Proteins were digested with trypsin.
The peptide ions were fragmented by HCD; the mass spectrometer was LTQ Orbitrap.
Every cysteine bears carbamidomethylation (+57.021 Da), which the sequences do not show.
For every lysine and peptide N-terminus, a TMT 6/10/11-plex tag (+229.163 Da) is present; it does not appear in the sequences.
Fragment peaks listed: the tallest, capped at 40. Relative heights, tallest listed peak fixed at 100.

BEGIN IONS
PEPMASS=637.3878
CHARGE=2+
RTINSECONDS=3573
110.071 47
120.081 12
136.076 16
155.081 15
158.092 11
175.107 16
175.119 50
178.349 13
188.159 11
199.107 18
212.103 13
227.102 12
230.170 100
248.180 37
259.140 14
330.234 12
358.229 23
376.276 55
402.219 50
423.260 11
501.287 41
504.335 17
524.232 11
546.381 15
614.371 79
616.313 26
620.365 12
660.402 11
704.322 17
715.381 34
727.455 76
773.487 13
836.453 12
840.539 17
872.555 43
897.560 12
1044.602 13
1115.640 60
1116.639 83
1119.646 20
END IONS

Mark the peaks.
y1 +R = 175.119 | y6 = 660.402 | y7 +I = 773.487 | y8 +V = 872.555 | b2 +GD = 402.219 | b3 +V = 501.287 | b4 +I = 614.371 | b5 +L = 727.455 | b6 +I = 840.539 | b7 +G = 897.560 | y1-NH3 = 158.092 | y2-NH3 = 259.140 | tag ion = 230.170

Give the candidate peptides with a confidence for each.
{"GDVILIGTTR": "99%"}